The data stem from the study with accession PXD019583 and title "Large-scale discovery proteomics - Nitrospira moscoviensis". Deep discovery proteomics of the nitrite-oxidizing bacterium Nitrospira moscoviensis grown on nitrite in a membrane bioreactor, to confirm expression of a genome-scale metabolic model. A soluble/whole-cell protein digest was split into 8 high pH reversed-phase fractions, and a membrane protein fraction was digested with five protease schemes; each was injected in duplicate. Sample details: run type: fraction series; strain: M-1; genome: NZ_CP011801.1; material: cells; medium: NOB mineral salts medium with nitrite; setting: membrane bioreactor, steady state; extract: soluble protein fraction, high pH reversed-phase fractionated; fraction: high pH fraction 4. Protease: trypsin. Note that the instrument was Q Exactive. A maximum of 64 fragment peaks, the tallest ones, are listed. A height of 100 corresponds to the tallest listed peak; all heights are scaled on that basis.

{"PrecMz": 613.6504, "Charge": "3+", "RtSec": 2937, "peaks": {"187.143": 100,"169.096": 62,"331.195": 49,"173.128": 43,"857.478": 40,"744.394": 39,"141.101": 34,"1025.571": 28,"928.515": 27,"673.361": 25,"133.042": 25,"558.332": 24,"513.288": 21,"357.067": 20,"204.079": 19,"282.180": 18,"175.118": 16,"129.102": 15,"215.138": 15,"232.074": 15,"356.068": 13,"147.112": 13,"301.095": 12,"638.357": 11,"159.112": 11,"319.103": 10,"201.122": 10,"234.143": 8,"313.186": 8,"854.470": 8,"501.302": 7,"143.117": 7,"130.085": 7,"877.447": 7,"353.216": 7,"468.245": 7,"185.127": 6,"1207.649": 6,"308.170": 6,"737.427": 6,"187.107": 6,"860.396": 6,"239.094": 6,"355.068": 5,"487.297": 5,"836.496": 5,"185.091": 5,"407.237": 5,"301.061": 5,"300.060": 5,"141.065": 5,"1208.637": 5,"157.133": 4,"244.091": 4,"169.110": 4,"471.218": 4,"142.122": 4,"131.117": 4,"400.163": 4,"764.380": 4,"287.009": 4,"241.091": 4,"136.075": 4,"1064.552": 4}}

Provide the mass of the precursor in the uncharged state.
It is 1837.929 Da, since (m/z − 1.00728) × 3 gives that value.

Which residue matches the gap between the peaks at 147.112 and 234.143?
The separation is 87.031, consistent with serine (S) at residue mass 87.032.

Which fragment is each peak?
y(1) 147.112 | y(2) 234.143 | y(3) 331.195 | y(5) 501.302 | y(6) 638.357 | y(7) 737.427 | y(8) 836.496 | b(2) 215.138 | y(1)-H2O 129.102 | y(1)-NH3 130.085 | y(3)-H2O 313.186 | a(2) 187.143 | int. C[Carbamidomethyl]AS-H2O 301.095 | int. HGI 308.170 | int. C[Carbamidomethyl]AS 319.103 | int. VHGI 407.237 | int. VNEQ 471.218 | imm. C(cam) 133.042

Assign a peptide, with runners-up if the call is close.
1) TLC[Carbamidomethyl]ASVNEQVVHGIPSK - 99%
Probable co-eluting peptide: TVPALADAQLAR [z=2] - y(1) 175.118 | b(2) 201.122 | y(4) 487.297 | y(5) 558.332 | y(6) 673.361 | y(7) 744.394 | y(8) 857.478 | y(9) 928.515 | y(10) 1025.571